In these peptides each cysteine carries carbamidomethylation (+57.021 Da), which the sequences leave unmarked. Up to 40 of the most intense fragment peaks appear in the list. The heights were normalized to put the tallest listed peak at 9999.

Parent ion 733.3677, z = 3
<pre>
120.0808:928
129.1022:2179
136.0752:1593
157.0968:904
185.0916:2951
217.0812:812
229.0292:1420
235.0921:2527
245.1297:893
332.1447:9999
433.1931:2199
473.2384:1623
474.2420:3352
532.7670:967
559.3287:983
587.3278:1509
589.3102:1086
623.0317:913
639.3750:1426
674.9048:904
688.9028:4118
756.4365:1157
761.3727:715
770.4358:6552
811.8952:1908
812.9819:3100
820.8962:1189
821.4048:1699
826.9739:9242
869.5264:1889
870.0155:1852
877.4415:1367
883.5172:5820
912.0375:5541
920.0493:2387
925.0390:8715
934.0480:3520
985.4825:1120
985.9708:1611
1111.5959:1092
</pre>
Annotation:
  120.0808 imm. F
  761.3727 b14-H2O(2+)
  811.8952 b15-H2O(2+)
  820.8962 b15(2+)
  821.4048 b15(2+) M+1
  877.4415 b16(2+)
  985.4825 b18(2+)
  1111.5959 b10
Best match: KDGKLHFGIDPDDTTITDLP (60%)
Precursor neutral mass: 2197.081 Da

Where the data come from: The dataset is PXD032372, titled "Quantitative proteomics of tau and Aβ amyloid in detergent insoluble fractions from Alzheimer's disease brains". Sample organism: Homo sapiens. Experimental condition: material: frontal cortex; clinical group: Alzheimer's disease. Digestion was done with Lys-N. Measured on Orbitrap Eclipse (HCD).